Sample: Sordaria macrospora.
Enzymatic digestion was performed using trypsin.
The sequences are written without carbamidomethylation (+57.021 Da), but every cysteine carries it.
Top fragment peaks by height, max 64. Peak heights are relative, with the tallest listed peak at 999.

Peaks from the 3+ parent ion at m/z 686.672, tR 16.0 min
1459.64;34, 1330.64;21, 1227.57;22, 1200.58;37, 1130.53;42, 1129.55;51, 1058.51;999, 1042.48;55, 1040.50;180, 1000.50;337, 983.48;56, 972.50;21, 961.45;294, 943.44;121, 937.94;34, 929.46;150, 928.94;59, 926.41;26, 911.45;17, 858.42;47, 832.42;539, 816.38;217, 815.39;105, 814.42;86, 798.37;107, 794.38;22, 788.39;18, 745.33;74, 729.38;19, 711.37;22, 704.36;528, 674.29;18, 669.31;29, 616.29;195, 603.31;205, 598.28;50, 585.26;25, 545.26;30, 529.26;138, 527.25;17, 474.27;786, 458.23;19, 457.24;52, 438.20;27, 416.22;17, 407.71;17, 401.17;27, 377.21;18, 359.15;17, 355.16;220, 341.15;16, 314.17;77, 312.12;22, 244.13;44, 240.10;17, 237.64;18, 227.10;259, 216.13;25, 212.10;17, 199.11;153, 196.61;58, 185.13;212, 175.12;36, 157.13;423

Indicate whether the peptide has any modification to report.
No, there is none to report.

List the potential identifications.
AIEASKEEAAPEQTEPTTR
Match confidence: near certain

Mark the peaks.
- y1+, 175.12
- b2+, 185.13
- int PT, 199.11
- int SK, 216.13
- int PE, 227.10
- y4++, 237.64
- b3+, 314.17
- int PEQ, 355.16
- y3+, 377.21
- int EEAA, 401.17
- y7-H2O++, 407.71
- int EASK, 416.22
- y4-NH3+, 457.24
- y4+, 474.27
- int PEQTE, 585.26
- y5+, 603.31
- b13-NH3++, 669.31
- y6+, 704.36
- b7-H2O+, 711.37
- b7+, 729.38
- y7-NH3+, 815.39
- y7+, 832.42
- b8+, 858.42
- b9-H2O+, 911.45
- y17-NH3++, 928.94
- b9+, 929.46
- y8-H2O+, 943.44
- y8+, 961.45
- a10+, 972.50
- b10+, 1000.50
- y9-H2O+, 1040.50
- y9+, 1058.51
- y10+, 1129.55
- y11+, 1200.58